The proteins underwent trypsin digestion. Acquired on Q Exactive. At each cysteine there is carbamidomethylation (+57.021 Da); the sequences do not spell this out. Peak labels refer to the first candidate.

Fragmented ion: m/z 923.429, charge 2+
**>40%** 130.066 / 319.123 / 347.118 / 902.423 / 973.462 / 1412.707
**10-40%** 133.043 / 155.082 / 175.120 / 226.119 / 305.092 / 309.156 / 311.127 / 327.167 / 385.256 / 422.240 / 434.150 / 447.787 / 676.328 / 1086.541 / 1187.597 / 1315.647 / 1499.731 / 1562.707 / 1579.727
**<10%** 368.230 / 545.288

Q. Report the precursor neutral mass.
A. The calculation (m/z − 1.00728) × 2 returns 1844.843 Da.

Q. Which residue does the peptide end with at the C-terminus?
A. Residue: arginine (R).

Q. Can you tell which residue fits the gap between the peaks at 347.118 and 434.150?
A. They sit 87.032 apart, and that matches serine (S) (residue mass 87.032).

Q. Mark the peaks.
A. y1 175.120; y3 385.256; y4 545.288; y5 676.328; y7 902.423; y8 973.462; y9 1086.541; y10 1187.597; y12 1315.647; y13 1412.707; y14 1499.731; b2 347.118; b3 434.150; y3-NH3 368.230; a1 133.043; a2 319.123; internal-PG 155.082; internal-PGA 226.119; internal-PGAT 327.167

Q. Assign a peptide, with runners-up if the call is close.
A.
1) CWSPGATIAPEMCPIR (prob. 0.99)

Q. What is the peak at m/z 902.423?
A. Peak at m/z 902.423, assigned y7: the last 7 residues (PEMCPIR), charge 1+.

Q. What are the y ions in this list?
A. y1, y3, y4, y5, y7, y8, y9, y10, y12, y13 and y14.

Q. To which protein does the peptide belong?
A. Fibrillin-1 (FBN1, F7CKI7), residues 365 to 380.

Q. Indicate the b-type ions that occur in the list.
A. b2 and b3.